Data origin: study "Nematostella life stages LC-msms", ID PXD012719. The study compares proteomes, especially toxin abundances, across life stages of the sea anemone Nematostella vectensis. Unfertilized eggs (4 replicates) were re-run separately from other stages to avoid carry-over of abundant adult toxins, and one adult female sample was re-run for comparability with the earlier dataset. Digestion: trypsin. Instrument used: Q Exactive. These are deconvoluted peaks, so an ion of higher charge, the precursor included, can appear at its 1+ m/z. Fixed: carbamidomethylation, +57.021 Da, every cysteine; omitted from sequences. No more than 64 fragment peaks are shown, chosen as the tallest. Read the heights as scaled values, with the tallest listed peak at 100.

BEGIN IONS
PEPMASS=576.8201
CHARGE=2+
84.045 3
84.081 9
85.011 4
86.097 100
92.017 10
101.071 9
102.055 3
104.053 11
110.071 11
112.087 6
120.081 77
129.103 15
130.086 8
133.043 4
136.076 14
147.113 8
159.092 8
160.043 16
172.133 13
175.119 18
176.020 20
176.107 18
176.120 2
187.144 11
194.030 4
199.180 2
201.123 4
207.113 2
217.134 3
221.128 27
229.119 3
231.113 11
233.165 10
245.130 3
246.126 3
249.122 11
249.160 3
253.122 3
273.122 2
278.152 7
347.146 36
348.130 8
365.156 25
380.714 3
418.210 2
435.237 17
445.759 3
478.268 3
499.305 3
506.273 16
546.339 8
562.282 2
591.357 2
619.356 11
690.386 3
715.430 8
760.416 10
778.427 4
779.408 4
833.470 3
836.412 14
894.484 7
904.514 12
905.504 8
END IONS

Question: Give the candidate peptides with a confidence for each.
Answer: FTAELISIMK
Posterior probability: 0.99

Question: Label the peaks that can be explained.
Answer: {"immonium L/I": 86.097, "immonium F": 120.081, "a2": 221.128, "y1-H2O": 129.103, "y8": 904.514, "b2": 249.122, "b2-H2O": 231.113, "immonium M": 104.053, "immonium K-NH3": 84.081, "y1": 147.113, "y1-NH3": 130.086, "y2": 278.152, "int(IS)": 201.123, "int(IM)": 245.130, "y7": 833.470, "y4": 478.268, "immonium E": 102.055, "immonium E-H2O": 84.045, "int(IM-CO)": 217.134, "b5": 562.282, "y5": 591.357}

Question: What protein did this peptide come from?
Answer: Uncharacterized protein (NEMVEDRAFT_v1g177378, A7RG04), residues 119 to 128.